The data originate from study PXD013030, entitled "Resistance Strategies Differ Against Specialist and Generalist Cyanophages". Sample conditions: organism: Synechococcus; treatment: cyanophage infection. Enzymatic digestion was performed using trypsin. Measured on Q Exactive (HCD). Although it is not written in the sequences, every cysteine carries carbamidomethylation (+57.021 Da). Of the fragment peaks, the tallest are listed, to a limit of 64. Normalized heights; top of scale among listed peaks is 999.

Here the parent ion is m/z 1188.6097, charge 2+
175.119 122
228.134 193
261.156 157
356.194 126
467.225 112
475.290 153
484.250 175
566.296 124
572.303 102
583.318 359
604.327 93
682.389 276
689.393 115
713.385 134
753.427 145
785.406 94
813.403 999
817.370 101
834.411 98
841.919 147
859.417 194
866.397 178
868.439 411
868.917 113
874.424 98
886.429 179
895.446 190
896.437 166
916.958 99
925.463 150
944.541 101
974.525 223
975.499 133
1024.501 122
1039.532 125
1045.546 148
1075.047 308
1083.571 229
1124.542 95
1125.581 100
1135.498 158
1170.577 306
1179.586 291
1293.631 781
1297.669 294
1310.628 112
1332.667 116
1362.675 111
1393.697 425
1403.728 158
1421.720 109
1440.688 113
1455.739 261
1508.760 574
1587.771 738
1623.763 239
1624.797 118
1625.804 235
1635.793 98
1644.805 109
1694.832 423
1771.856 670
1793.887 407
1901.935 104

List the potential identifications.
VQAGAGVVADSKPTAEYQETLNK
Confidence in the match: very high

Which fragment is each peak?
1293.631 y11; 1508.760 y13; 1694.832 y15; 868.439 b10; 1793.887 y16; 583.318 b7; 1075.047 y21^2; 1179.586 p-18^2; 682.389 b8; 1623.763 y14; 1083.571 b12; 228.134 b2; 895.446 y7; 484.250 b6; 1403.728 y12-18; 261.156 y2; 475.290 y4; 753.427 b9; 975.499 y18^2; 356.194 b4; 1039.532 y20^2; 566.296 b7-17; 1024.501 y8; 467.225 b6-17; 1644.805 b17; 1421.720 y12; 1901.935 b19; 604.327 y5

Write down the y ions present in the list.
y2, y4, y5, y7, y8, y11, y12, y13, y14, y15, y16, y18, y20 and y21.

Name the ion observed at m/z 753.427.
Ion: b9. m/z: 753.427. Corresponds to the first 9 residues (VQAGAGVVA), charge 1+.

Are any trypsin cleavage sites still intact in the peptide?
The peptide contains none.